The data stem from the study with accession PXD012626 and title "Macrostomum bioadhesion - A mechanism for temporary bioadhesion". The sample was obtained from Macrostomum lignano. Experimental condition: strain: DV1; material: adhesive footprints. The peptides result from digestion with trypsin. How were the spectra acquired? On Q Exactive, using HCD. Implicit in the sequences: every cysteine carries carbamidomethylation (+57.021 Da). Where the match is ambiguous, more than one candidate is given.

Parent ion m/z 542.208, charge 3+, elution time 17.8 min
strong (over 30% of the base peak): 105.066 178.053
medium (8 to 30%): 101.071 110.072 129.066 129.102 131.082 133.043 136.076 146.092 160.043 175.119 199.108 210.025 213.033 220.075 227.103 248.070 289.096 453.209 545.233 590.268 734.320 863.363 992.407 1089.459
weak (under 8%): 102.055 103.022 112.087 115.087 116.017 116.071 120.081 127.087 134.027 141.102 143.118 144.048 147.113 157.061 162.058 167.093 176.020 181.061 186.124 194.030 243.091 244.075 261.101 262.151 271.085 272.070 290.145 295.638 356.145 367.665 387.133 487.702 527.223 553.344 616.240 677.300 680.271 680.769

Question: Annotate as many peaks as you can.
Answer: 175.119 is y1 +R, 290.145 is y2 +D, 453.209 is y3 +Y, 590.268 is y4 +H, 295.638 is y4^2, 677.300 is y5 +S, 734.320 is y6 +G, 367.665 is y6^2, 863.363 is y7 +E, 992.407 is y8 +E, 1089.459 is y9 +P, 545.233 is y9^2, 248.070 is b2 +SC, 487.702 is y8-H2O^2, 616.240 is y10-H2O^2, 680.271 is y11-H2O^2, 680.769 is y11-NH3^2, 220.075 is a2, 356.145 is int. PEE, 387.133 is int. CPE, 101.071 is imm. Q, 102.055 is imm. E, 110.072 is imm. H, 112.087 is imm. R-NH3, 133.043 is imm. C(cam), 136.076 is imm. Y

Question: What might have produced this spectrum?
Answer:
#1 SCQCPEEGSHYDR [secure, 99%]

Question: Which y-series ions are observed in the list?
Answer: y1, y2, y3, y4, y5, y6, y7, y8 and y9.

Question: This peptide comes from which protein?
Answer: VWFD domain-containing protein (BOX15_Mlig026472g1, A0A267H9D8), residues 496 to 508 (not unique: other genes encoding it, 2).

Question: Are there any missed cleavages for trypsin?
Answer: No missed cleavages.